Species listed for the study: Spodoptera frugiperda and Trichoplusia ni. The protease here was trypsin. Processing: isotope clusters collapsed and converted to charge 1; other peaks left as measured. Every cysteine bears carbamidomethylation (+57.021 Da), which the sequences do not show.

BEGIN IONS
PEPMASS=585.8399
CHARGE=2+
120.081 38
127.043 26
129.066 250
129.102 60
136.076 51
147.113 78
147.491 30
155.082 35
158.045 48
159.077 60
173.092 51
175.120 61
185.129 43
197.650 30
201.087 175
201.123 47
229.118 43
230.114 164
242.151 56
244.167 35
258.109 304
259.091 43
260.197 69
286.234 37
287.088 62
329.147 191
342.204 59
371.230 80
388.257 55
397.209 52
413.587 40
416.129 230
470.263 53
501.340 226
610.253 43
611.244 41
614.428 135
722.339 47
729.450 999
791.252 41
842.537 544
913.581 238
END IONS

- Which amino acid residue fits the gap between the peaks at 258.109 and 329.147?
  The interval measures 71.038 and matches alanine (A), residue mass 71.037.

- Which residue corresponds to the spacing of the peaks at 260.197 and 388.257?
  Delta = 128.060; match: glutamine (Q) (residue mass 128.059).

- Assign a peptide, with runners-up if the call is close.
  1) GAEALN(deam)LIQLK	0.99

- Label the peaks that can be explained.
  [(147.113, "y1"), (260.197, "y2"), (388.257, "y3"), (501.340, "y4"), (614.428, "y5"), (729.450, "y6"), (842.537, "y7"), (913.581, "y8"), (129.066, "b2"), (258.109, "b3"), (329.147, "b4"), (129.102, "y1-H2O"), (371.230, "y3-NH3"), (230.114, "a3"), (173.092, "internal AE-CO"), (185.129, "internal AL"), (201.087, "internal AE"), (201.123, "internal LN(deam)-CO"), (229.118, "internal LN(deam)"), (242.151, "internal IQ"), (342.204, "internal LN(deam)L"), (470.263, "internal N(deam)LIQ")]

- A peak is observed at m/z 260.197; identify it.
  The signal at m/z 260.197 corresponds to y2, namely the last 2 residues (LK), charge 1+.

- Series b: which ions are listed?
  b2, b3 and b4.